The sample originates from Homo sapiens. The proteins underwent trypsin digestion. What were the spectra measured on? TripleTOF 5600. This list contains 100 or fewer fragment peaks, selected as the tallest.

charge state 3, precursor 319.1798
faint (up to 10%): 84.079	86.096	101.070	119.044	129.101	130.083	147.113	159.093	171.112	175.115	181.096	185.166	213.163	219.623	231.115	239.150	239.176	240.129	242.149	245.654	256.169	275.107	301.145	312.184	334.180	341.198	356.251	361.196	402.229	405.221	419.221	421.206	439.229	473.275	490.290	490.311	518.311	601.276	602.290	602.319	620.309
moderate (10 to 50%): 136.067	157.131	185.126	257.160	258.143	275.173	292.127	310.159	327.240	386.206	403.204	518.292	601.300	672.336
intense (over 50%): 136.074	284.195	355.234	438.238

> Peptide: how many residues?
It has 8 residues.

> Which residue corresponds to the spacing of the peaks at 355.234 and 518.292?
Gap 163.058: tyrosine (Y), residue mass 163.063.

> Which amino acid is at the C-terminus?
It is lysine (K).

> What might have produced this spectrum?
  ALVAYYQK: very high, 99%

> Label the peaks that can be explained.
y1 (147.113), y2 (275.173), y3 (438.238), y3^2 (219.623), y4 (601.300), y5 (672.336), y6^2 (386.206), b2 (185.126), b3 (284.195), b4 (355.234), b5 (518.292), y1-18 (129.101), y2-18 (257.160), y2-17 (258.143), y3-17 (421.206), a2 (157.131), a4 (327.240), internal VA (171.112), internal YQ (292.127), immonium L/I (86.096), immonium Q (101.070), immonium Y (136.074)